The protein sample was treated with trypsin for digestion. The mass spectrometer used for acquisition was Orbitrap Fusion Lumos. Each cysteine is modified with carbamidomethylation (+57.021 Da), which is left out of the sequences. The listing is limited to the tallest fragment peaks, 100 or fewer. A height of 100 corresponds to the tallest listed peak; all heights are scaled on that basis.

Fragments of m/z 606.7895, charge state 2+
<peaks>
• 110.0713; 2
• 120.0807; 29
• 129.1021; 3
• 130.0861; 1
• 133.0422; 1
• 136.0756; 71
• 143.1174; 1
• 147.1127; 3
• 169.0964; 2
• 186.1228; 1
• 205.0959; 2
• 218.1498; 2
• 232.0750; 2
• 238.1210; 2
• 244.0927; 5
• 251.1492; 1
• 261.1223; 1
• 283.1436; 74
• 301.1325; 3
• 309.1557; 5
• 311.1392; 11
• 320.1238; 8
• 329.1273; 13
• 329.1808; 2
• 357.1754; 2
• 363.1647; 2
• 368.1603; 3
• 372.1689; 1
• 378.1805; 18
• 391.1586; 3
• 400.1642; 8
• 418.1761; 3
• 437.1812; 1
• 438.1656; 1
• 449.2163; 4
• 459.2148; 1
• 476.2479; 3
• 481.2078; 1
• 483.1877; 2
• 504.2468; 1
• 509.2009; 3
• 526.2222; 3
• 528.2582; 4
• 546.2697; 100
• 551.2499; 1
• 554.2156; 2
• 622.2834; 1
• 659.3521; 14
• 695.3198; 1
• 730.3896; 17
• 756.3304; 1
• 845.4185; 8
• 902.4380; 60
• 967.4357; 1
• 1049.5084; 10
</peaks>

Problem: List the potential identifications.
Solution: YFGDALPACAK
Assignment confidence: 99%
Lower-ranked matches: none close

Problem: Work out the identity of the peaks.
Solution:
mz,ion
147.1127,y1 +K
218.1498,y2 +A
378.1805,y3 +C
449.2163,y4 +A
546.2697,y5 +P
659.3521,y6 +L
730.3896,y7 +A
845.4185,y8 +D
902.4380,y9 +G
1049.5084,y10 +F
311.1392,b2 +YF
368.1603,b3 +G
483.1877,b4 +D
129.1021,y1-H2O
130.0861,y1-NH3
283.1436,a2
169.0964,internal PA
205.0959,internal FG
232.0750,internal AC
244.0927,internal GDA
320.1238,internal FGD
329.1273,internal PAC
357.1754,internal GDAL
391.1586,internal FGDA
400.1642,internal PACA
120.0807,imm. F
133.0422,imm. C(cam)
136.0756,imm. Y

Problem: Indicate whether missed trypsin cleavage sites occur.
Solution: No.

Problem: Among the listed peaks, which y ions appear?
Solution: y1, y2, y3, y4, y5, y6, y7, y8, y9 and y10.

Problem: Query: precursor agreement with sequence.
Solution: Calculated m/z: 606.7895; error: 0.0 ppm.